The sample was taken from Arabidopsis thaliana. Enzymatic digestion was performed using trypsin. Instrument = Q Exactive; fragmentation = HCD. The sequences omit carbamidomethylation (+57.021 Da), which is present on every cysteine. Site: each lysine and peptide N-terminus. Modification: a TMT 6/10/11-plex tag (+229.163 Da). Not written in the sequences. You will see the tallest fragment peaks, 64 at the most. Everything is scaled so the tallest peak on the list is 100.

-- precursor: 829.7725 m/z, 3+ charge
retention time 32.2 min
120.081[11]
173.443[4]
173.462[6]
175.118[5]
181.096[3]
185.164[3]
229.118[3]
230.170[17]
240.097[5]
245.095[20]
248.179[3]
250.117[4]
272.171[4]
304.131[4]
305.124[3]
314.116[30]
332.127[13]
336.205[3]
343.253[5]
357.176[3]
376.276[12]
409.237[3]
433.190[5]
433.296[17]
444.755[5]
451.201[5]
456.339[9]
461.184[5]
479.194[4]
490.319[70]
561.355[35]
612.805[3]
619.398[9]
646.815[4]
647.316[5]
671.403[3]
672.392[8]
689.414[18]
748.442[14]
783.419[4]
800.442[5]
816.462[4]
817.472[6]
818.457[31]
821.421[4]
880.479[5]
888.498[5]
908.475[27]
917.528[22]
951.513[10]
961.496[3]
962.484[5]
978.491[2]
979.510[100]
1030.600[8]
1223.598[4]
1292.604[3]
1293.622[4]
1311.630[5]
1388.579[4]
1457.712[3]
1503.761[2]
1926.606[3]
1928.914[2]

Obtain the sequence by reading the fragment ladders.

Taking the precursor at m/z 829.7725 with its charge of 3+, we get a neutral mass of 2486.296 Da.

Beginning at water plus a proton (19.018), read the y ions from the C-terminus:
y1 376.276: +357.258 = K(+229.16)
y2 433.296: +57.020 = G
y3 490.319: +57.023 = G
y4 561.355: +71.036 = A
y5 689.414: +128.059 = Q
y6 818.457: +129.043 = E
y7 917.528: +99.071 = V
y8 1030.600: +113.072 = L/I
Last y ion to MH+: 1456.70 = an unresolved gap

b ladder from the N-terminus, baseline proton = 1.007:
b1 343.253: +342.246 = L/I with the terminal +229.16
b2 456.339: +113.086 = L/I
b3 619.398: +163.059 = Y
b4 748.442: +129.044 = E
b5 908.475: +160.033 = C(+57.02)
b6 979.510: +71.035 = A
b8 1223.598: +244.088 = tentatively D + E, or M(+15.99) + P, order unknown
b10 1457.712: +234.114 = tentatively A + Y, or F + S, or H + P, order unknown

Result: LLYECA{244.088}{234.114}LVEQAGGK, incomplete where a mass is shown. L = Leu or Ile.

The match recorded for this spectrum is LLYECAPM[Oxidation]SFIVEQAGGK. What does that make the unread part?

Gap 244.088 -> PM[Oxidation] (244.088)
Gap 234.114 -> SF (234.100)
The whole peptide comes to 2486.295 Da, against 2486.296 measured.

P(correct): 99%
Peak identities: b6 = 979.510; y3 = 490.319; y4 = 561.355; y6 = 818.457; int(PM[Oxidation]S-H2O) = 314.116; b5 = 908.475; y7 = 917.528; int(PM[Oxidation]) = 245.095; y5 = 689.414; cleaved tag = 230.170; y2 = 433.296; b4 = 748.442; int(PM[Oxidation]S) = 332.127; y1 = 376.276; imm. F = 120.081; a6 = 951.513; b2 = 456.339; b3 = 619.398; y8 = 1030.600; y5-NH3 = 672.392; a5 = 880.479; b1 = 343.253; y6-H2O = 800.442; int(PM[Oxidation]SF) = 479.194; b8 = 1223.598; b10 = 1457.712; int(VE) = 229.118; b6-H2O = 961.496; int(VEQ) = 357.176; b9-H2O = 1292.604